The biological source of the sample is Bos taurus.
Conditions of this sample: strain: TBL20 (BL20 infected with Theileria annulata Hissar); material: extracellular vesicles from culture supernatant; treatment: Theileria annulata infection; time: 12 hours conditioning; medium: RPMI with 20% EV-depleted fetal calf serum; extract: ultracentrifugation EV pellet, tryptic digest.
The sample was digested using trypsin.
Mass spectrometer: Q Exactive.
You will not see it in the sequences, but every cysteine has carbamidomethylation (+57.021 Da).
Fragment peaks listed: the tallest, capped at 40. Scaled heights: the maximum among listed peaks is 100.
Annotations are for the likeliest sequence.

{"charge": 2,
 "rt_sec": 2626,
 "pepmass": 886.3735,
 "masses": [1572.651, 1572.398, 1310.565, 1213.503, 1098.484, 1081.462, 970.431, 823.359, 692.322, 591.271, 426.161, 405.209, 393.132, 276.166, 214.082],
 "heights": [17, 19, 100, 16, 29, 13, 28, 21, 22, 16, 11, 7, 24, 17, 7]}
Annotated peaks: b3-H2O at 214.082, y2 at 276.166, y3 at 405.209, y5 at 591.271, y6 at 692.322, y7 at 823.359, y8 at 970.431, y9-NH3 at 1081.462, y9 at 1098.484, y10 at 1213.503, y11 at 1310.565
Possible sequences: {"GSSETPDQFMTADETR": "99%"}
Modifications: none
Theoretical neutral mass: 1770.7367 Da
Explained intensity: 80%
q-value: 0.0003
Species: Bos taurus
Precursor neutral mass: 1770.732 Da